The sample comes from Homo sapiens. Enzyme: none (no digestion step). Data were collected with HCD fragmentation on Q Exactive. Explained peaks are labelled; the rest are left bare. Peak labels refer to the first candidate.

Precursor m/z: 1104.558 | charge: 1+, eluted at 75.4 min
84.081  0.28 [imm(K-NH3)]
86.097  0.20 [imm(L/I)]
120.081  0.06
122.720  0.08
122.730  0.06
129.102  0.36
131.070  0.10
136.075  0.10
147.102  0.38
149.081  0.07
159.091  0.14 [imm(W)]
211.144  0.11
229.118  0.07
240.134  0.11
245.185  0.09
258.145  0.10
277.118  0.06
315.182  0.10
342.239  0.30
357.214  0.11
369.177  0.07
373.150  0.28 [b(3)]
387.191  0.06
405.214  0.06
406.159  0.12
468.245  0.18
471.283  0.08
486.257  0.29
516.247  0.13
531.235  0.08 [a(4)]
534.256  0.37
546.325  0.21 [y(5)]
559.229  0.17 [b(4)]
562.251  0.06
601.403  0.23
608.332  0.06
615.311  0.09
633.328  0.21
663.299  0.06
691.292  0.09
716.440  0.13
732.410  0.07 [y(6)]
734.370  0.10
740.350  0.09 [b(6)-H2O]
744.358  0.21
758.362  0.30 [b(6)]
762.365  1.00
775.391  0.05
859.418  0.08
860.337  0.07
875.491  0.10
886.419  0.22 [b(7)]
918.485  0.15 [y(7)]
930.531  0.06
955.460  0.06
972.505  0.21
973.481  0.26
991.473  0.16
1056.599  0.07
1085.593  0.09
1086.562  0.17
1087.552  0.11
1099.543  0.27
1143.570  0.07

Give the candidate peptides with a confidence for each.
GEWWKAQSL (prob. 0.90)
Probably co-isolated: YGIAEVEIPN, charge 1, m/z 1104.56; its peaks: b(4) 405.214, b(5) 534.256, b(6) 633.328, b(7) 762.365, b(9) 972.505